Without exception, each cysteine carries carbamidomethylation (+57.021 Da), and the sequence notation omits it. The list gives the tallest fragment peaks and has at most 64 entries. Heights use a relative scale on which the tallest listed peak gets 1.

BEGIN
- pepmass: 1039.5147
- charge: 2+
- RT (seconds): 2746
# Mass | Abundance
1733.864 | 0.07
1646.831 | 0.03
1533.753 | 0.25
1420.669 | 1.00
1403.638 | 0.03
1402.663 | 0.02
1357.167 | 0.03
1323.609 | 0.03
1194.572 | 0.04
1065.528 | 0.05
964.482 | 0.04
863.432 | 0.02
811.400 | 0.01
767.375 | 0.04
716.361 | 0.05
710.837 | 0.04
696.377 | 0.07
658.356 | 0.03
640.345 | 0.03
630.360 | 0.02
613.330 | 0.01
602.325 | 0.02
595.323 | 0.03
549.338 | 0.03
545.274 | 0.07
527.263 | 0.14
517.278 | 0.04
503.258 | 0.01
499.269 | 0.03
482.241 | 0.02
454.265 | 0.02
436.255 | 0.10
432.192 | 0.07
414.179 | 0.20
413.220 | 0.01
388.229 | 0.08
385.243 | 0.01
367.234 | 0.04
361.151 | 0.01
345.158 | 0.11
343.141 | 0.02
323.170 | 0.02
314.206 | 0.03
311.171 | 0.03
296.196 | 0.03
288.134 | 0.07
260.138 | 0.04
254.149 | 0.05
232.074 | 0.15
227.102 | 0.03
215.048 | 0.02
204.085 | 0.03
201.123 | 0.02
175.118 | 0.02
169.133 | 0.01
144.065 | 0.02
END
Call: ACISILPEETTFNVDNVR (very high)
Modifications: only the fixed ones
Chemical formula: C89H144N24O31S
Calculated monoisotopic mass: 2077.0150 Da
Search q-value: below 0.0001
Species: Nezara viridula
Order taken from the database: A1-C2, N16-V17
Peaks accounted for:
ion	m/z
y1	175.12
y3	388.23
y4	503.26
y5	602.33
y6	716.36
y7	863.43
y8	964.48
y9	1065.53
y10	1194.57
y11	1323.61
y12	1420.67
y12(2+)	710.84
y13	1533.75
y13(2+)	767.38
y14	1646.83
y15	1733.86
b2	232.07
b3	345.16
b4	432.19
b5	545.27
b6	658.36
y12-18	1402.66
y12-17	1403.64
b4-18	414.18
b5-18	527.26
b6-18	640.35
a5	517.28
a6	630.36
int(IS)	201.12
int(PE)	227.10
int(ISI-18)	296.20
int(ISI)	314.21
int(CIS-18)	343.14
int(CIS)	361.15

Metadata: Organism(s): Nezara viridula. Sample details: material: salivary glands; sex and stage: mature female; extract: soluble protein extract, trypsin digest. Proteolysis was carried out with trypsin. The experiment used Q Exactive Plus as its mass spectrometer.